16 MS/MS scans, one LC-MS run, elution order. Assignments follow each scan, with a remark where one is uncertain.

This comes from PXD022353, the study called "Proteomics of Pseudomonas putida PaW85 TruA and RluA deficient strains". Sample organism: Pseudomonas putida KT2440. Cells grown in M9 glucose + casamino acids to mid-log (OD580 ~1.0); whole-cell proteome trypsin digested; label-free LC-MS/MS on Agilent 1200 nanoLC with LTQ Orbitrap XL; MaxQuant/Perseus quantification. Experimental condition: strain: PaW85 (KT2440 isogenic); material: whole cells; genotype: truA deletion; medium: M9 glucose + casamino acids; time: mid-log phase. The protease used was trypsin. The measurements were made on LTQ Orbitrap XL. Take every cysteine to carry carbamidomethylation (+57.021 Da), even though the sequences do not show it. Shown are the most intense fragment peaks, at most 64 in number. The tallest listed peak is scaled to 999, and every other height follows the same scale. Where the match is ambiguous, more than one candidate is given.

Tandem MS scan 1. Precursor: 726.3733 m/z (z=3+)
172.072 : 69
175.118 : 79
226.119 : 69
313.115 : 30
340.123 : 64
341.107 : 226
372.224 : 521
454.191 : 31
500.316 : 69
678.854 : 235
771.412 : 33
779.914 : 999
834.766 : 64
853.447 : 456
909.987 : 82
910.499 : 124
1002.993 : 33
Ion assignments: y3 +PQK 372.22, y4 +K 500.32, y14++ 779.91, y15++ +F 853.45, y16++ +L 909.99, b2 +GN 172.07, y14-NH3++ 771.41, b4-H2O 340.12, b4-NH3 341.11, b5-NH3 454.19, int(PQ) 226.12
Possible peptides:
1. GNGELFPYDKGDGNVIKPQK isolated at M+1 [moderate]
2. GDGELFPYDKGDGNVIKPQK [very low]
More than one sequence is compatible with the scan.

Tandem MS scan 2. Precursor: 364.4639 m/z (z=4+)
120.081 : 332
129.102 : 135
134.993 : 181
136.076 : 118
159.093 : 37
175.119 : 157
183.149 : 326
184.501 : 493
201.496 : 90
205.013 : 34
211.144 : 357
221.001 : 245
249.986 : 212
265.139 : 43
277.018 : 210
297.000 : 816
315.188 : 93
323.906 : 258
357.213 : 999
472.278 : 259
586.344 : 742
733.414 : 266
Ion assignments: y1 +R 175.12, y4 +PWK 586.34, y5 +F 733.41, y7++ +PL 472.28, y7+++ 315.19, b3 +KLD 357.21, int(PL-CO) 183.15, int(PL) 211.14, Imm-F 120.08, Imm-W 159.09
Possible peptides:
1. KLDPGPLFPWKR isolated at M+1 [high]

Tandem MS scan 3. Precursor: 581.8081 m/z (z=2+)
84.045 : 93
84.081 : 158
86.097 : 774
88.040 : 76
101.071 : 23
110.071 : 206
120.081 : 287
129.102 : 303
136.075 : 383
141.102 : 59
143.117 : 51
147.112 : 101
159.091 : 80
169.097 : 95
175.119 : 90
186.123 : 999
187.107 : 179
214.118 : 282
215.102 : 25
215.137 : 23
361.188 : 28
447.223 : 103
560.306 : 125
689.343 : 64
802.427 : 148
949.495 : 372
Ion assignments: y1 +K 147.11, y4 +NAD 447.22, y5 +L 560.31, y6 +Q[Deamidated] 689.34, y7 +L 802.43, y8 +F 949.50, b2 +NV 214.12, b3 +F 361.19, y1-H2O 129.10, a2 186.12, Imm-K-NH3 84.08, Imm-L/I 86.10, Imm-D 88.04, Imm-F 120.08
Possible peptides:
1. NVFLQ[Deamidated]LNADK [very high]

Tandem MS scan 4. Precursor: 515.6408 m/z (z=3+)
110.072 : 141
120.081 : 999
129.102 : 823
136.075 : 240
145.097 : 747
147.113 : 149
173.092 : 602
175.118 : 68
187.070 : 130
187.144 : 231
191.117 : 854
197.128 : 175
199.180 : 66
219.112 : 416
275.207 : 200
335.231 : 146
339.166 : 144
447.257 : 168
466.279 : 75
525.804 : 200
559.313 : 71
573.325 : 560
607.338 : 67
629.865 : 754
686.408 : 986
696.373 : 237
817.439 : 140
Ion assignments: y1 +K 147.11, y5++ 335.23, y7++ +FD 466.28, y9++ +VD 573.33, y10++ +L 629.87, y11++ +L 686.41, b2 +TA 173.09, y1-H2O 129.10, a2 145.10, Imm-F 120.08
Possible peptides:
1. TALLVDFDLRRPK isolated at M+1 [high]

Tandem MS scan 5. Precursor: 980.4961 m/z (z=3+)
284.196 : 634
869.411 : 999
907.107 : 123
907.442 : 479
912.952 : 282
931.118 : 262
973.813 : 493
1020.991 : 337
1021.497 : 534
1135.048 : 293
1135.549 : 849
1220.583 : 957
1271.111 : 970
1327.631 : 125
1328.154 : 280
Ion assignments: y16++ 912.95, y18++ +TD 1020.99, y22++ 1220.58, y23++ +T 1271.11, y24++ +I 1327.63, b3 +GLI 284.20, precursor-H2O+++ 973.81, y18++ M+1 1021.50
Possible peptides:
1. GLIITGDQVTDAQASFDEHGRPQVNIR isolated at M+2 [low]

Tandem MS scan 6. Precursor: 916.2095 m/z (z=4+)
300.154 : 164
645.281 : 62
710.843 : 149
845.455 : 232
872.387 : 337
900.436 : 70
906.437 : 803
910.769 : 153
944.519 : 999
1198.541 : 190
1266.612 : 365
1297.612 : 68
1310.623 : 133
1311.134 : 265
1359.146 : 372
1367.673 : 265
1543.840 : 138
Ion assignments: y12 1198.54, y13 +V 1297.61, y26++ 1310.62, y27++ +P 1359.15, y27+++ 906.44, b9 845.46, b10 +V 944.52, y26++ M+1 1311.13
Possible peptides:
1. GMTGGKVTIVPPAGSPFETQHSAIVGNTCLYGATGGK isolated at M+1 [low]

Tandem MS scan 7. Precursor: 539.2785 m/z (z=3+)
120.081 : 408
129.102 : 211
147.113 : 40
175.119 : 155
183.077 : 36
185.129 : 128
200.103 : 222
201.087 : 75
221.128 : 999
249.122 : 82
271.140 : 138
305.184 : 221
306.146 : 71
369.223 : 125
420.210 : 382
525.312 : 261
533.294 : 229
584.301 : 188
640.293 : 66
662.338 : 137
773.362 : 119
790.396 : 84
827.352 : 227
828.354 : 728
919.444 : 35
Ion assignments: y1 +K 147.11, y3 +SA 305.18, y4 +N[Deamidated] 420.21, y5 +L 533.29, y6 +E 662.34, y7 +Q 790.40, y8 +E 919.44, b2 +AQ 200.10, b3 +A 271.14, b6 +LAE 584.30, y1-H2O 129.10, y7-NH3 773.36, b2-NH3 183.08
Possible peptides:
1. AQALAEIEQELN[Deamidated]SAK [very high]

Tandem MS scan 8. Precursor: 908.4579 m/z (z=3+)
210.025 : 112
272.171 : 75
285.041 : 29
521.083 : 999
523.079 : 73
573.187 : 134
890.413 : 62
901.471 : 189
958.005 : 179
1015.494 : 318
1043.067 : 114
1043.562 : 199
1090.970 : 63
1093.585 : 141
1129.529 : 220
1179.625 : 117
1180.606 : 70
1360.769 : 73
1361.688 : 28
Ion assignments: y16++ 901.47, y17++ +L 958.01, y19++ +GL 1043.07, y20++ +T 1093.59, y22++ +GD 1179.63, y19++ M+1 1043.56
Possible peptides:
1. ESFGDTGLLSLNADLERDDIDKAVK isolated at M+2 [low]

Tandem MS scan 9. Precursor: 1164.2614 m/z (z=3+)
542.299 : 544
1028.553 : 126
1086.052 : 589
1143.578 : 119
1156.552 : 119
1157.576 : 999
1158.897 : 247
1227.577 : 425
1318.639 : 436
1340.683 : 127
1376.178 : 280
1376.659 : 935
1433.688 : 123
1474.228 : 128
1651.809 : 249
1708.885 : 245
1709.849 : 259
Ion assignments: y6 542.30, y11 1156.55, y12 +A 1227.58, y13 +I 1340.68, y17 1708.89, b27++ 1474.23, precursor-H2O+++ 1157.58
Possible peptides:
1. RAVEGTEYSVLNDAFKGPTLIAFSNEHPGAAAR isolated at M+2 [low]

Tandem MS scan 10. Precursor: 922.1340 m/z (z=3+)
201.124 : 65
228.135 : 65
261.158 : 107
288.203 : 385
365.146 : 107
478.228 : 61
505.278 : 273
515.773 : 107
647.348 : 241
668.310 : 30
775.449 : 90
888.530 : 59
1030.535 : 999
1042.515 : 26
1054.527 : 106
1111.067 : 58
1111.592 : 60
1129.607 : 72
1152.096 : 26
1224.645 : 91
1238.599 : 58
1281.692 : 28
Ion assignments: y9 1030.54, y9++ 515.77, y10 +V 1129.61, b3 +NSY 365.15, b4 +I 478.23, y10-H2O 1111.59, y12-H2O 1281.69, int(GGL) 228.14
Possible peptides:
1. NSYIQQSSDIQAAGGLVPMVIEQSAR isolated at M+2 [low]

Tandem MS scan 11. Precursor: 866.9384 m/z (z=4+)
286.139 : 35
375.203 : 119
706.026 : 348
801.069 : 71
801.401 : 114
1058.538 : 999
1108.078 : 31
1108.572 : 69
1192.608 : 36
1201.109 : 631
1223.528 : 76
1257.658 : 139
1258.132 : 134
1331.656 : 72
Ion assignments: y10 1223.53, y19++ 1058.54, y19+++ 706.03, y20++ +V 1108.08, y22++ +GE 1201.11, y22+++ 801.07, y23++ +I 1257.66, b3 +VGE 286.14, y22-NH3++ 1192.61, int(LNF) 375.20, y22+++ M+1 801.40, y20++ M+1 1108.57
Possible peptides:
1. VGESAMLNFIGEVPAVDKVVAIGDCHLHHYGK isolated at M+2 [low]

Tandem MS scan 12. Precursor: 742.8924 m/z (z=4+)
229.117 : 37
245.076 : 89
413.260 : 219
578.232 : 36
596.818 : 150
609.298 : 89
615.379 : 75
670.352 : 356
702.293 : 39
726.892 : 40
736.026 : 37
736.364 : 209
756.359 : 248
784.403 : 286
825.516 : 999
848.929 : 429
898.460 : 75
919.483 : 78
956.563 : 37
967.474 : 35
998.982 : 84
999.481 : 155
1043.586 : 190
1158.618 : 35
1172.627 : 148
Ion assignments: y5 615.38, y7 +PI 825.52, y7++ 413.26, y8 +M 956.56, y9 +S 1043.59, y10 +E 1172.63, b12++ 596.82, b13++ +F 670.35, b14++ +L 726.89, b15++ +D 784.40, b16++ +E 848.93, b17++ +V 898.46, int(LD) 229.12, int(DE) 245.08
Possible peptides:
1. IGKIEHAN[Deamidated]GGTLFLDEVESMPINLQIK isolated at M+1 [high]

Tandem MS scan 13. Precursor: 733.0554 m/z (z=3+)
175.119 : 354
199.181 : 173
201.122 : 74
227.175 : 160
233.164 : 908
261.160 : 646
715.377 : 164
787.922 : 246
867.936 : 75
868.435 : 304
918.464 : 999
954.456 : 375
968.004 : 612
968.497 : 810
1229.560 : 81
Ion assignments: y1 +R 175.12, y15++ 787.92, y16++ +C 867.94, y17++ +T 918.46, y18++ +V 968.00, b2 +FL 261.16, a2 233.16, int(VT) 201.12, y16++ M+1 868.44, y18++ M+1 968.50
Possible peptides:
1. FLVTCSGLMADRVVGMLGLR isolated at M+2 [high]

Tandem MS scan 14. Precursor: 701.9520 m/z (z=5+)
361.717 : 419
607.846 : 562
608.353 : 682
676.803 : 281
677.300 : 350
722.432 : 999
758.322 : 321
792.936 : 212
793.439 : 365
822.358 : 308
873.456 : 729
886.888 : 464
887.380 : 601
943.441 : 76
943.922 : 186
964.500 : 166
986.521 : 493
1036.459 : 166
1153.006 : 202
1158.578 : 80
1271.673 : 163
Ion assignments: y10++ 676.80, y11++ +Y 758.32, y12++ +Q 822.36, y13++ +E 886.89, y14++ +L 943.44, y18++ 1153.01, b9 873.46, y10++ M+1 677.30
Possible peptides:
1. LRPYGSAGALVLSFNALEQYYQDQGRDWER isolated at M+3 [low]

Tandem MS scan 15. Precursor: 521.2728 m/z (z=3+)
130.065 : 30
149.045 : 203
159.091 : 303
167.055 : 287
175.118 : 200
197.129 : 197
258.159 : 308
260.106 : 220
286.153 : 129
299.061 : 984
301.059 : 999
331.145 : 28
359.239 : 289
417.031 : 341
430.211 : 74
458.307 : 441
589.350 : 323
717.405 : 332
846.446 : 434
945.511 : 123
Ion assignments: y1 +R 175.12, y3 +AL 359.24, y4 +V 458.31, y5 +M 589.35, y6 +Q 717.41, y7 +E 846.45, y8 +V 945.51, b3 +GAM 260.11, b4 +A 331.15, b5 +V 430.21, int(VW-CO) 258.16, int(VW) 286.15, Imm-W 159.09
Possible peptides:
1. GAMAVWVEQMVALR isolated at M+1 [high]

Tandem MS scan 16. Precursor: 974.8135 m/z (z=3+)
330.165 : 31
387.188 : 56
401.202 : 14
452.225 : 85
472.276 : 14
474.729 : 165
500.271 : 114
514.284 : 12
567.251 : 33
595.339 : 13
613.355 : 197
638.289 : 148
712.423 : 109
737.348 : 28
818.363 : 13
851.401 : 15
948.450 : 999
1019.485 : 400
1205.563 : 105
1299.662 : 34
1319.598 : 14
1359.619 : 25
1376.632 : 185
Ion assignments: y3 +NYR 452.23, y4 +D 567.25, y5 +A 638.29, y7 +NV 851.40, y8 +P 948.45, y8++ 474.73, y9 +A 1019.49, y10 +W 1205.56, y11 +N 1319.60, y12 +G 1376.63, b4 387.19, b5 +L 500.27, b6 +L 613.36, b7 +V 712.42, b12 1299.66, b6-H2O 595.34, a5 472.28, int(TDL) 330.17
Possible peptides:
1. AVTDLLVTDLEEM[Oxidation]VGNWAPNVADNYR isolated at M+1 [high]